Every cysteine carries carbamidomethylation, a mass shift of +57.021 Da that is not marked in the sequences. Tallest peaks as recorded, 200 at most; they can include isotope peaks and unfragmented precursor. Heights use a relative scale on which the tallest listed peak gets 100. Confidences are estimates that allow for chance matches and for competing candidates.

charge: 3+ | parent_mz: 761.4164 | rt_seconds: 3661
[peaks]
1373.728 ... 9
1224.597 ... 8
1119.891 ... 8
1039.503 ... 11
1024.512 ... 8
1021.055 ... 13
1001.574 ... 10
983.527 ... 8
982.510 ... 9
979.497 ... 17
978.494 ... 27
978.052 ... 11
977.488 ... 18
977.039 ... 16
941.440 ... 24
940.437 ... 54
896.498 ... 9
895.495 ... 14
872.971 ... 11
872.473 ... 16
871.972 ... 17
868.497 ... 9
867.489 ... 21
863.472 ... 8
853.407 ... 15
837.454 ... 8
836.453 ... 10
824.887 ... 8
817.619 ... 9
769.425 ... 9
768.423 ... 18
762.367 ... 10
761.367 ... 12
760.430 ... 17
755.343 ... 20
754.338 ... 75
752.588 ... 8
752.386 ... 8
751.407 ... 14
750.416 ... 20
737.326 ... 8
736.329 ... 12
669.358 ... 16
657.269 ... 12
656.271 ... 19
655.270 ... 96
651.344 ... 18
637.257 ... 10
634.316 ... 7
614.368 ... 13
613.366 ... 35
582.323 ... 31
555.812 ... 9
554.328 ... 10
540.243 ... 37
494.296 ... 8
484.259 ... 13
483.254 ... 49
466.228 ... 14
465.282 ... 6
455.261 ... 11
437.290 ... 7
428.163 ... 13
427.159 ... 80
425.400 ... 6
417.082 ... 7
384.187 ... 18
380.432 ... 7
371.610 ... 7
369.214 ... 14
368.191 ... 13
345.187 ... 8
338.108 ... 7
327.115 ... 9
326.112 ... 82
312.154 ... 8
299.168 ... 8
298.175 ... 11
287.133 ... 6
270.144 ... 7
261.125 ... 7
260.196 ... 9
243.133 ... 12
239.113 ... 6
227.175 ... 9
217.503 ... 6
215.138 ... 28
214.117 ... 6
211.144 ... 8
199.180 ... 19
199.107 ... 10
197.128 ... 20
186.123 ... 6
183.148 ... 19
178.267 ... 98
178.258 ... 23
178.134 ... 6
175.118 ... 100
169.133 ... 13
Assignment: ELSPIAAQVDKEQLFPAAQVK
Estimated probability: 90%
Calculated monoisotopic mass: 2281.2318 Da | Precursor mass error: -1.9 ppm | Explained intensity: 10% | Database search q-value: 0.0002 | Source protein: Short-chain specific acyl-CoA dehydrogenase, mitochondrial (ACADS, A0A096N9P5) | Position in protein: 52-72 | Order not fixed by the main ion series: E1-L2, P4-I5, A7-V9, D10-E12, Q13-F15, P16-K21
Matched peaks: 613.366 y6 | 215.138 a2 | 871.972 y16 2+ | 977.039 y18 2+ | 872.473 y16 2+ isotope | 614.368 y6 isotope | 243.133 b2 | 872.971 y16 2+ 2nd isotope | 836.453 y15 2+ | 1001.574 y9 | 1373.728 y12 | 312.154 b3-H2O

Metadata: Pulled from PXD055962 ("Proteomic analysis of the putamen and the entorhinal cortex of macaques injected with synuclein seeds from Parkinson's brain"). The sample: organism: Papio (baboon). Proteolytic enzyme: trypsin. Mass spectrometer: Orbitrap Fusion Lumos. Fragmentation method: HCD.